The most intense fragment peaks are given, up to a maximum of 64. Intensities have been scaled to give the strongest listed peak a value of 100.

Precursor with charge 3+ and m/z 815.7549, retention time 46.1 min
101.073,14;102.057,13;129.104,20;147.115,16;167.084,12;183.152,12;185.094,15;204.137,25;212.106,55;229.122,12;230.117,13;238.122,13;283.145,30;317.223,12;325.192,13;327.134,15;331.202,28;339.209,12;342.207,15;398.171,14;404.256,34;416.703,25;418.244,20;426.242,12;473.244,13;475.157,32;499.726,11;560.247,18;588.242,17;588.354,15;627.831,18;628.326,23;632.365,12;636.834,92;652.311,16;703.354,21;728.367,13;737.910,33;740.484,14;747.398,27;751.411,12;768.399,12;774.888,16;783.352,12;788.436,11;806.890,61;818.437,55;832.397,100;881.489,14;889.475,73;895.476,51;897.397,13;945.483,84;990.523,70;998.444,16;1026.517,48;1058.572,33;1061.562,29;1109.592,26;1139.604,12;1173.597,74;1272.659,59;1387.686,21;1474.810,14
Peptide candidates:
1) KM(ox)IENAEIIDPNATAADEVSLGK: 99%
Mods: oxidation on M2
Elemental formula: C103H173N27O39S
Monoisotopic mass: 2444.2105 Da
Matched intensity: 66%
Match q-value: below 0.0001
Neutral mass: 2444.243 Da
Order taken from the database: K1-A6, P11-N12, E18-V19
Ions assigned:
mz,ion
102.057,Imm-E
129.104,y1-H2O
147.115,y1
204.137,y2
212.106,int PN
229.122,int ID
283.145,int PNA
317.223,y3
327.134,int DPN
342.207,int IID
398.171,int DPNA
404.256,y4
416.703,b7 2+
473.244,b8 2+
627.831,y13-H2O 2+
628.326,y13-NH3 2+
632.365,y6
636.834,y13 2+
703.354,b6
728.367,b13 2+
747.398,y7
768.399,b7-CH4SO
818.437,y8
832.397,b7
881.489,b8-CH4SO
889.475,y9
945.483,b8
990.523,y10
1058.572,b9
1061.562,y11
1109.592,b10-CH4SO
1173.597,b10
1272.659,y13
1387.686,y14

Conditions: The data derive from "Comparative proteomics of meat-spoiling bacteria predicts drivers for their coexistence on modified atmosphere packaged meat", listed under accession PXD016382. Enzyme: trypsin. Fragment spectra were generated by HCD and measured on Q Exactive HF-X.